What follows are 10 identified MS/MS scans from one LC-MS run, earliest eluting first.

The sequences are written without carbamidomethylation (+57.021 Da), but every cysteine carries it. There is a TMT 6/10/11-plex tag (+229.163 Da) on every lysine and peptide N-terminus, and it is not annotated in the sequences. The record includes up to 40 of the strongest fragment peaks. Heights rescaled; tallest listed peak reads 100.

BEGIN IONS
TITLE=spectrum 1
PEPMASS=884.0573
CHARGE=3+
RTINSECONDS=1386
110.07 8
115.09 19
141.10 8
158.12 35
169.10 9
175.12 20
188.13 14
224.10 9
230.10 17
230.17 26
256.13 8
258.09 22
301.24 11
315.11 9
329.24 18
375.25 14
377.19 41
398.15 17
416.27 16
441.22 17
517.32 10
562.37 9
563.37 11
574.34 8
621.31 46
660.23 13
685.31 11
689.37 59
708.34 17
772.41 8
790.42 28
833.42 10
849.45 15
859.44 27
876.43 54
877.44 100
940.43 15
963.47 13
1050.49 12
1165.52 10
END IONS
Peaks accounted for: 110.07 -> H immonium | 141.10 -> int(PA-CO) | 169.10 -> int(PA) | 175.12 -> y1 | 230.10 -> int(PC-CO) | 230.17 -> whole tag | 256.13 -> int(SPA) | 258.09 -> int(PC) | 301.24 -> a1 | 315.11 -> int(PCG) | 329.24 -> b1 | 416.27 -> b2 | 441.22 -> y3 | 517.32 -> b3 | 574.34 -> b4 | 621.31 -> y5-CH4SO | 660.23 -> int(PCGTED) | 685.31 -> y5 | 689.37 -> b5 | 708.34 -> y6-CH4SO | 772.41 -> b6-H2O | 790.42 -> b6 | 849.45 -> a7 | 859.44 -> b7-H2O | 876.43 -> y8-CH4SO | 877.44 -> b7 | 940.43 -> y8 | 963.47 -> y9-CH4SO | 1050.49 -> y10-CH4SO | 1165.52 -> y11-CH4SO
Matches:
#1 VSTGDTSPCGTEDSSPASPM(ox)HER - confident, 99%

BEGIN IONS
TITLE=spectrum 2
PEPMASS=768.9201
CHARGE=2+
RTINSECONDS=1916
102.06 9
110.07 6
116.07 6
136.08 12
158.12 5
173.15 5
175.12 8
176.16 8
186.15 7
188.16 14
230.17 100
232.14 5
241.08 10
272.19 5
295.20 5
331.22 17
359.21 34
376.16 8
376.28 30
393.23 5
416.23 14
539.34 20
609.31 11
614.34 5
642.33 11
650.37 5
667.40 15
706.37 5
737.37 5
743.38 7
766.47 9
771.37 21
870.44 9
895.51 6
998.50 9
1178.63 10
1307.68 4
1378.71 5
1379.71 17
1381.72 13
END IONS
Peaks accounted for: 102.06 -> E immonium | 136.08 -> Y immonium | 230.17 -> whole tag | 331.22 -> a1 | 359.21 -> b1 | 376.28 -> y1 | 416.23 -> b2 | 539.34 -> y2 | 614.34 -> a4 | 642.33 -> b4 | 650.37 -> y3-NH3 | 667.40 -> y3 | 743.38 -> a5 | 766.47 -> y4 | 771.37 -> b5 | 870.44 -> b6 | 895.51 -> y5 | 998.50 -> b7 | 1178.63 -> y8
Matches:
#1 EGPEEVQYK - confident, 99%

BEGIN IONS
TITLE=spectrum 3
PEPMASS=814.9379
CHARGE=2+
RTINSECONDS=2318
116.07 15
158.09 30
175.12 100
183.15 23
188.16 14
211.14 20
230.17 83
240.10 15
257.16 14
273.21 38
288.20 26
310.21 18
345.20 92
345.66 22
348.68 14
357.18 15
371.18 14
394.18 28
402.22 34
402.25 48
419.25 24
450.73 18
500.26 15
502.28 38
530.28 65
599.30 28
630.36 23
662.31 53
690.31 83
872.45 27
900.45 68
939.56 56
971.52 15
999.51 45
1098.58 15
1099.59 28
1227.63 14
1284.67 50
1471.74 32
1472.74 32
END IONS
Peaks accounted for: 158.09 -> y1-NH3 | 175.12 -> y1 | 183.15 -> int(PL-CO) | 211.14 -> int(PL) | 230.17 -> whole tag | 257.16 -> y2-NH3 | 310.21 -> int(PLV) | 345.20 -> b1 | 357.18 -> int(VEQ) | 371.18 -> int(CPL) | 402.22 -> b2 | 402.25 -> y3 | 502.28 -> a3 | 530.28 -> b3 | 630.36 -> y5 | 662.31 -> a4 | 690.31 -> b4 | 872.45 -> a6 | 900.45 -> b6 | 939.56 -> y8 | 971.52 -> a7 | 999.51 -> b7 | 1098.58 -> b8 | 1099.59 -> y9 | 1227.63 -> b9 | 1284.67 -> y11
Matches:
#1 DGQCPLVVEQVR - confident, 99%

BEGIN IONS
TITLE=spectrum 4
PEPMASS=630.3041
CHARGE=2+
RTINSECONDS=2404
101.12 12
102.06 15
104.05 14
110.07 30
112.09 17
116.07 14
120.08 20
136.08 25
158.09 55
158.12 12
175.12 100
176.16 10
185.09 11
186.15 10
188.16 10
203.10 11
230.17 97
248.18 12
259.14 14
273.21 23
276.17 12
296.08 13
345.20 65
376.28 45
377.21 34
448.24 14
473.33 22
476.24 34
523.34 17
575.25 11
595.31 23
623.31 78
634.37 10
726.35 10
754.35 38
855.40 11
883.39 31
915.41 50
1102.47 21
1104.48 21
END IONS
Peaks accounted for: 102.06 -> E immonium | 104.05 -> M immonium | 112.09 -> R-NH3 immonium | 120.08 -> F immonium | 158.09 -> y1-NH3 | 175.12 -> y1 | 185.09 -> int(TT-H2O) | 203.10 -> int(TT) | 230.17 -> whole tag | 259.14 -> y2-NH3 | 276.17 -> y2 | 345.20 -> b1 | 377.21 -> y3 | 448.24 -> a2 | 476.24 -> b2 | 595.31 -> a3 | 623.31 -> b3 | 726.35 -> a4 | 754.35 -> b4 | 855.40 -> a5 | 883.39 -> b5 | 915.41 -> y7
Matches:
#1 DMFMETTR - confident, 99%

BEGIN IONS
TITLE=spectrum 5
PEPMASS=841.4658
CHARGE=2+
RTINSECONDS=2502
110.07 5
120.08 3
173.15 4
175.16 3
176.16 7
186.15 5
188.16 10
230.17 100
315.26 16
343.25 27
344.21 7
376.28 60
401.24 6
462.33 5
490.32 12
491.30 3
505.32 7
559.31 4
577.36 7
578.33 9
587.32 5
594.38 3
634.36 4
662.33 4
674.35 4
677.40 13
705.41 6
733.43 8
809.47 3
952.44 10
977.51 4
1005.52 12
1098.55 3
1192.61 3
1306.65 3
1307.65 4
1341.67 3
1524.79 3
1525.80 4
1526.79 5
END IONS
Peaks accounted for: 120.08 -> F immonium | 230.17 -> whole tag | 315.26 -> a1 | 343.25 -> b1 | 376.28 -> y1 | 462.33 -> a2 | 490.32 -> b2 | 491.30 -> y2 | 577.36 -> b3 | 578.33 -> y3 | 677.40 -> y4 | 705.41 -> b4 | 977.51 -> y7 | 1005.52 -> b7 | 1192.61 -> y9 | 1306.65 -> b10 | 1307.65 -> b10 iso1
Matches:
#1 LFSQGQDVSDK - confident, 99%

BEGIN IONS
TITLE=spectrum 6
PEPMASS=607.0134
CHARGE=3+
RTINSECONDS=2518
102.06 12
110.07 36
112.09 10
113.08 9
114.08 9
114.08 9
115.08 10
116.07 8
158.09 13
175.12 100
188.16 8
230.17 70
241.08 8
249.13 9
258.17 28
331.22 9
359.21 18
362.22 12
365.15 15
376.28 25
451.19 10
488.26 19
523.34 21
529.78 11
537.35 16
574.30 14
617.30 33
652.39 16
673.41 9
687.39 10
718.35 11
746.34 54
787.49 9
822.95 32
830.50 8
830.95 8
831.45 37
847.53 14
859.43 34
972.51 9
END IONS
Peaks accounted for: 102.06 -> E immonium | 112.09 -> R-NH3 immonium | 158.09 -> y1-NH3 | 175.12 -> y1 | 230.17 -> whole tag | 331.22 -> a1 | 359.21 -> b1 | 488.26 -> b2 | 537.35 -> y7++ | 617.30 -> b3 | 673.41 -> int(SLKD) | 718.35 -> a4 | 746.34 -> b4 | 822.95 -> b10++ | 830.50 -> y5-NH3 | 847.53 -> y5 | 859.43 -> b5 | 972.51 -> b6
Matches:
#1 EEEELISLKDR - confident, 99%

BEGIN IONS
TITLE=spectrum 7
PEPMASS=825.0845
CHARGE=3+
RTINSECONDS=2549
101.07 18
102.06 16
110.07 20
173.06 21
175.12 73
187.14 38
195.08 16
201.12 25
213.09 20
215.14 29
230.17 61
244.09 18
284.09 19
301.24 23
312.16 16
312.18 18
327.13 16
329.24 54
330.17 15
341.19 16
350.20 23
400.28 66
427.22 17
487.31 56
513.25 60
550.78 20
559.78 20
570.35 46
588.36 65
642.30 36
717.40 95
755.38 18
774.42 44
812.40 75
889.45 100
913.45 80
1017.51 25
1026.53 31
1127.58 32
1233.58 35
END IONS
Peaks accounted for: 101.07 -> Q immonium | 102.06 -> E immonium | 110.07 -> H immonium | 173.06 -> int(GD) | 175.12 -> y1 | 187.14 -> int(IT-CO) | 215.14 -> int(IT) | 230.17 -> whole tag | 244.09 -> int(DQ) | 301.24 -> a1 | 312.16 -> int(TDI-H2O) | 312.18 -> y2 | 329.24 -> b1 | 330.17 -> int(TDI) | 400.28 -> b2 | 487.31 -> b3 | 513.25 -> y4 | 570.35 -> b4-H2O | 588.36 -> b4 | 642.30 -> y5 | 717.40 -> b5 | 755.38 -> y6 | 774.42 -> b6 | 812.40 -> y7 | 889.45 -> b7 | 913.45 -> y8 | 1017.51 -> b8 | 1026.53 -> y9 | 1127.58 -> y10 | 1233.58 -> b10
Matches:
#1 VASTEGDQTDITLTGLESNHR - confident, 99%

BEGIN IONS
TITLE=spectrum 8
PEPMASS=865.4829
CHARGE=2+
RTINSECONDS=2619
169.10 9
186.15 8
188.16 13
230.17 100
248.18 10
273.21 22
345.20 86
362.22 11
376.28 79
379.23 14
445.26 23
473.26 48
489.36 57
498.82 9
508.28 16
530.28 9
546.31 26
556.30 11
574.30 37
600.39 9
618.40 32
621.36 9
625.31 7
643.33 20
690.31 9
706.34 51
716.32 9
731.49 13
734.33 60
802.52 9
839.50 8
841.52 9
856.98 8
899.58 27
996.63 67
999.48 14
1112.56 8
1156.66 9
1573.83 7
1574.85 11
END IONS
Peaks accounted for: 169.10 -> int(PA) | 230.17 -> whole tag | 345.20 -> b1 | 376.28 -> y1 | 379.23 -> int(PPAI) | 445.26 -> a2 | 473.26 -> b2 | 489.36 -> y2 | 498.82 -> y7++ | 508.28 -> int(PPAIE) | 546.31 -> a3 | 556.30 -> b3-H2O | 574.30 -> b3 | 600.39 -> y3-H2O | 618.40 -> y3 | 621.36 -> int(PPAIEL) | 706.34 -> a4 | 716.32 -> b4-H2O | 731.49 -> y4 | 734.33 -> b4 | 802.52 -> y5 | 899.58 -> y6 | 996.63 -> y7 | 999.48 -> b7 | 1112.56 -> b8 | 1156.66 -> y8
Matches:
#1 DQTCPPAIELK - confident, 99%

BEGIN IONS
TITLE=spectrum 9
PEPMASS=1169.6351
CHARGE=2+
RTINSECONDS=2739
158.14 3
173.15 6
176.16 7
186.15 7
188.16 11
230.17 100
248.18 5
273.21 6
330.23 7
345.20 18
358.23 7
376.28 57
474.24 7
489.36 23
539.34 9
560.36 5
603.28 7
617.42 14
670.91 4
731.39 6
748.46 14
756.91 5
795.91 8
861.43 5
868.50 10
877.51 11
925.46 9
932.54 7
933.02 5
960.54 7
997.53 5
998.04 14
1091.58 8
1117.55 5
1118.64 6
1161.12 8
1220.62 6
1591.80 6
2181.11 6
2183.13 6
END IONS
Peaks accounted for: 230.17 -> whole tag | 345.20 -> b1 | 376.28 -> y1 | 474.24 -> b2 | 489.36 -> y2 | 603.28 -> b3 | 617.42 -> y3 | 731.39 -> b8++ | 748.46 -> y4 | 795.91 -> b9++ | 861.43 -> b10++ | 868.50 -> y10++ | 877.51 -> y5 | 925.46 -> b11++ | 932.54 -> a4 | 933.02 -> y11++ | 960.54 -> b4 | 997.53 -> y12++ | 1091.58 -> b5 | 1118.64 -> y7 | 1161.12 -> precursor-NH3++ | 1220.62 -> b6
Matches:
#1 DEEKMELQEMQLK - confident, 99%

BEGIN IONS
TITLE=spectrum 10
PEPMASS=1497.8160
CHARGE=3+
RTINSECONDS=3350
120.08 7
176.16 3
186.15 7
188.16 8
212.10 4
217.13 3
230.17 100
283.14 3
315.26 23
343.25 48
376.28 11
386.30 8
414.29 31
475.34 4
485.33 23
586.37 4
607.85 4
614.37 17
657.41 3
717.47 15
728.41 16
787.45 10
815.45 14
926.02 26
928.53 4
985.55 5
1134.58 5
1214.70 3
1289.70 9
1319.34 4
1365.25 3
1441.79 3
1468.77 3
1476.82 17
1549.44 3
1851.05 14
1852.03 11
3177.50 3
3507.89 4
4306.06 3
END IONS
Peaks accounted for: 120.08 -> F immonium | 212.10 -> int(PN) | 230.17 -> whole tag | 283.14 -> int(PNA) | 315.26 -> a1 | 343.25 -> b1 | 376.28 -> y1 | 386.30 -> a2 | 414.29 -> b2 | 475.34 -> y2 | 485.33 -> b3 | 586.37 -> y3-H2O | 607.85 -> y8++ | 614.37 -> b4 | 717.47 -> y4 | 728.41 -> b5 | 787.45 -> a6 | 815.45 -> b6 | 926.02 -> y14++ | 928.53 -> b7 | 985.55 -> b8 | 1214.70 -> y8 | 1851.05 -> y14
Matches:
#1 IAAENSIGM(ox)GPFVETPNALVIRDPITVPERPEDLEVK - probable, 90%

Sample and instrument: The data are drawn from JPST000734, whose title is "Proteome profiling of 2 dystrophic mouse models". Organism of origin: Mus musculus. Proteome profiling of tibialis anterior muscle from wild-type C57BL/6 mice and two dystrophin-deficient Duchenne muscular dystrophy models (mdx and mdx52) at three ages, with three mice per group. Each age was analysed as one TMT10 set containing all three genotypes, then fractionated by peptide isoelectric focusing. Conditions of this sample: strain: C57BL/6 background; material: tibialis anterior muscle; health: mixed: healthy and Duchenne muscular dystrophy models; time: 16 weeks of age; multiplexed genotypes: wild type, mdx, mdx52 (3 mice each); fraction: IEF fraction 32. The digest was prepared with trypsin. Fragmentation: HCD; instrument: Q Exactive.